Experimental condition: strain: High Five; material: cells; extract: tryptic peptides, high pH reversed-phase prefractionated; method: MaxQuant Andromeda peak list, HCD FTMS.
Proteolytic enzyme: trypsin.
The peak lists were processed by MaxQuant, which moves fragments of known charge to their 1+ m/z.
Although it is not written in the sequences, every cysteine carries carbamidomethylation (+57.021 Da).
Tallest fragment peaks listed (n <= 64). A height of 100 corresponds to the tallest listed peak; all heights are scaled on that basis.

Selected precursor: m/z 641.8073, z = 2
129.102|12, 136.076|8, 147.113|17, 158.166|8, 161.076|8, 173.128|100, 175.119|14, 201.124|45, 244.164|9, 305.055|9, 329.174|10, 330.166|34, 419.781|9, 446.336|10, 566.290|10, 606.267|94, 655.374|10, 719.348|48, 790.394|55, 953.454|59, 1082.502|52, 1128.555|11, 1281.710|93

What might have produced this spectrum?
SIEYALGMQDR [99%]

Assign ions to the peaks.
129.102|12 ?, 136.076|8 imm Y, 147.113|17 ?, 158.166|8 ?, 161.076|8 ?, 173.128|100 a2, 175.119|14 y1, 201.124|45 b2, 244.164|9 ?, 305.055|9 ?, 329.174|10 ?, 330.166|34 b3, 419.781|9 ?, 446.336|10 ?, 566.290|10 ?, 606.267|94 y5, 655.374|10 ?, 719.348|48 y6, 790.394|55 y7, 953.454|59 y8, 1082.502|52 y9, 1128.555|11 ?, 1281.710|93 ?

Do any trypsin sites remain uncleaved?
The peptide contains none.